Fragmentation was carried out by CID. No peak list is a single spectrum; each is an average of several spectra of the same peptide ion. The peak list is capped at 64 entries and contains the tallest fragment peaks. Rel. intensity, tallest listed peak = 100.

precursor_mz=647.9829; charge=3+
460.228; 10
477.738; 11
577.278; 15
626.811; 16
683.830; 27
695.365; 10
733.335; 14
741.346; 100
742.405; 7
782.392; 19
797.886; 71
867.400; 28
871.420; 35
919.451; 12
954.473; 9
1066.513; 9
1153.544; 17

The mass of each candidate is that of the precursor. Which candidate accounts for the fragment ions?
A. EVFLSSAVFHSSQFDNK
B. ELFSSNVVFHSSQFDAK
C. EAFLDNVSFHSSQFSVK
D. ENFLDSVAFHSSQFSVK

Candidate C: EAFLDNVSFHSSQFSVK. b and y ion matches: 1 for A, 5 for B, 12 for C and 5 for D.

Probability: 0.99
Annotation: 695.365 is y6, 782.392 is y7, 919.451 is y8, 460.228 is y8(2+), 1066.513 is y9, 1153.544 is y10, 577.278 is y10(2+), 626.811 is y11(2+), 683.830 is y12(2+), 741.346 is y13(2+), 797.886 is y14(2+), 871.420 is y15(2+)